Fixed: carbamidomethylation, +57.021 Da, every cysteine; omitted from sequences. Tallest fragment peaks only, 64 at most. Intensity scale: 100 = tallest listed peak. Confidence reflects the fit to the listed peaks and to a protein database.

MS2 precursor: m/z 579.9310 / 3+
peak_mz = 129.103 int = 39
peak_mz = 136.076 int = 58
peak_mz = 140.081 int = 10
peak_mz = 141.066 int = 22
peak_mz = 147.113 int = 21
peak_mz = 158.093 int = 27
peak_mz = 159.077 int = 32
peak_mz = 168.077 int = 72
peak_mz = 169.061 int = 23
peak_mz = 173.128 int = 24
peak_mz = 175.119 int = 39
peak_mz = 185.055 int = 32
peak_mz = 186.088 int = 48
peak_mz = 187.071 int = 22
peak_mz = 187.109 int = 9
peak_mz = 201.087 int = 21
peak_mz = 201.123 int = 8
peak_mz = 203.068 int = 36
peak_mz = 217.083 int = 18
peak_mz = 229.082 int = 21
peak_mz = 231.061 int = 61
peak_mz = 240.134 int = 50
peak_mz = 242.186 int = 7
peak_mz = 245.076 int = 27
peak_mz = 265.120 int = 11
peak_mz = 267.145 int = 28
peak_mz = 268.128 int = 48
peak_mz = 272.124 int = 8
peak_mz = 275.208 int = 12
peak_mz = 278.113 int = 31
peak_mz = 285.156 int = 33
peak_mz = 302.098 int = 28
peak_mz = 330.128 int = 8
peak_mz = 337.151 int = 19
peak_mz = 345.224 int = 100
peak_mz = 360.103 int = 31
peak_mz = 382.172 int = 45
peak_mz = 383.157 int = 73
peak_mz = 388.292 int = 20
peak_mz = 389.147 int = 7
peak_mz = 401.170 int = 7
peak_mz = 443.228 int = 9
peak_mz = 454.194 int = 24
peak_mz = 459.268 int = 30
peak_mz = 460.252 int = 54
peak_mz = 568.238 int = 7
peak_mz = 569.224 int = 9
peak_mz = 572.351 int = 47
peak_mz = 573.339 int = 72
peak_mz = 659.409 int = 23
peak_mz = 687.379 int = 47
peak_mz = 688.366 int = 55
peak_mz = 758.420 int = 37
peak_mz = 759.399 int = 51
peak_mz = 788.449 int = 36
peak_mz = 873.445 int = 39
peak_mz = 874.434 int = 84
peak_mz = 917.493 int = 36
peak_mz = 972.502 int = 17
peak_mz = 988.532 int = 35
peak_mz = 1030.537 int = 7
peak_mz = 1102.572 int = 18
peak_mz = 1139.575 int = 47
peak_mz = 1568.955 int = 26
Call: [Acetyl]-ADDEYNAEEAAELKK
Confidence: 90%
Error: -1.7 ppm | Explained intensity: 17% | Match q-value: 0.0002 | Protein match: 40S ribosomal protein S15 (BJF96_g7752, A0A2J8ES41) | Protein positions: 2-16 | Observed mass: 1736.771 Da | Residues the ladder does not order: A1-D2, D3-Y5, A10-E12
Annotated peaks: 129.103 [y1-18], 136.076 [immonium Y], 147.113 [y1], 201.087 [a2], 229.082 [b2], 275.208 [y2], 388.292 [y3], 659.409 [y6], 788.449 [y7], 917.493 [y8], 988.532 [y9], 1102.572 [y10]

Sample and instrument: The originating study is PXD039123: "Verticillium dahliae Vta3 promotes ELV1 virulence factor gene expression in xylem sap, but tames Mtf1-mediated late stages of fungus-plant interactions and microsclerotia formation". Species: Verticillium dahliae JR2. The study examines how the transcription factor Vta3 of the tomato wilt fungus Verticillium dahliae controls virulence genes and the regulator Mtf1. For proteomics, GFP-Trap pull-downs from the wild type, a free-GFP strain and a Vta3-GFP strain tested whether Mtf1 co-purifies with Vta3. Experimental condition: strain: JR2; material: mycelium; medium: potato dextrose medium; time: 5 days growth; extract: GFP-Trap pull-down eluate. Cleavage enzyme: trypsin. The instrument in this experiment was Q Exactive HF. Charge deconvolution was applied to those fragments whose charge was readable.